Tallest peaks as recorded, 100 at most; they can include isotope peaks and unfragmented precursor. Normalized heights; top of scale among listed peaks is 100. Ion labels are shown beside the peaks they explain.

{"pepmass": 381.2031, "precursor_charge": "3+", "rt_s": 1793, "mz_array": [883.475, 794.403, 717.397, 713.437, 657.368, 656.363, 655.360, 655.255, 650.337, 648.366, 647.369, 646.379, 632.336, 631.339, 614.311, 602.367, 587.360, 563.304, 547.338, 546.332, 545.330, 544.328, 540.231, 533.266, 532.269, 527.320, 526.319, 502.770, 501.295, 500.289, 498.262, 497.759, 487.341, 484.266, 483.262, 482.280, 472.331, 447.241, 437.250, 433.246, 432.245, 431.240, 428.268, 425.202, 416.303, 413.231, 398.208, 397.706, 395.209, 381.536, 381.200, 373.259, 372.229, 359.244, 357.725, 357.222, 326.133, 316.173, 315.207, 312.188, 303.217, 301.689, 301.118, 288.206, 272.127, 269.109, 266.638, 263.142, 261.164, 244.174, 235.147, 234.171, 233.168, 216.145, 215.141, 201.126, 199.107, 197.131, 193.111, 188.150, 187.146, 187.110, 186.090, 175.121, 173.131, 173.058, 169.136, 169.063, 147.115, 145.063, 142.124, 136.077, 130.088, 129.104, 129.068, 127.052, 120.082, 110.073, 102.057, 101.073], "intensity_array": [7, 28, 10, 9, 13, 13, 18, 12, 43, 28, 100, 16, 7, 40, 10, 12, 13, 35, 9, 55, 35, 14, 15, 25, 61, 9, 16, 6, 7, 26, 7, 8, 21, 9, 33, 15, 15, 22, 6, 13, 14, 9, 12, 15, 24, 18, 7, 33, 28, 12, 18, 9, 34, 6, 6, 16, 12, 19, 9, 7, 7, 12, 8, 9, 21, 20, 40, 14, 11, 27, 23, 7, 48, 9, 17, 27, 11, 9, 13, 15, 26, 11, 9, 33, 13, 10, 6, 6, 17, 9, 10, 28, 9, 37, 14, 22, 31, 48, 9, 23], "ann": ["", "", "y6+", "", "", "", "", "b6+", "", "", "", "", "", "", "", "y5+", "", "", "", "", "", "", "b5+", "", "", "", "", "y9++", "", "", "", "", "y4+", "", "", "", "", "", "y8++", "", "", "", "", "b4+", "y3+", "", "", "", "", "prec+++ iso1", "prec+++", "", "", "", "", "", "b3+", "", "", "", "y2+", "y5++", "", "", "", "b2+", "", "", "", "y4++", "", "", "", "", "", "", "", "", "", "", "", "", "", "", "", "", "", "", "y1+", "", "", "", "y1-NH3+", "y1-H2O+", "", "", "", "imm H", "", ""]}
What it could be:
  HMGVDDALRK | 0.99
Modifications: none; Elemental formula: C47H80N16O15S; Intensity explained: 18%; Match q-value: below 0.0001; Neutral mass: 1140.587 Da
Probable co-eluting peptide: AGQDIELTHR/3 at m/z 380.54, with 129.068 -> b2+; 175.121 -> y1+; 413.231 -> y3+; 526.319 -> y4+; 655.360 -> y5+; 883.475 -> y7+

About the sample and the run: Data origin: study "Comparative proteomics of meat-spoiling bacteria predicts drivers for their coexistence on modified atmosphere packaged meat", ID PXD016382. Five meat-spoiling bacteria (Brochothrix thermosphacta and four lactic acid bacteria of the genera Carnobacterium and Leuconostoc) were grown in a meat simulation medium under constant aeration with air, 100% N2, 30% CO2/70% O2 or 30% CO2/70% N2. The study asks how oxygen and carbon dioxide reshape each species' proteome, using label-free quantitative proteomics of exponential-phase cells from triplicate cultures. Protease for the digest: trypsin. MS2 spectra: HCD, acquired on Q Exactive HF-X.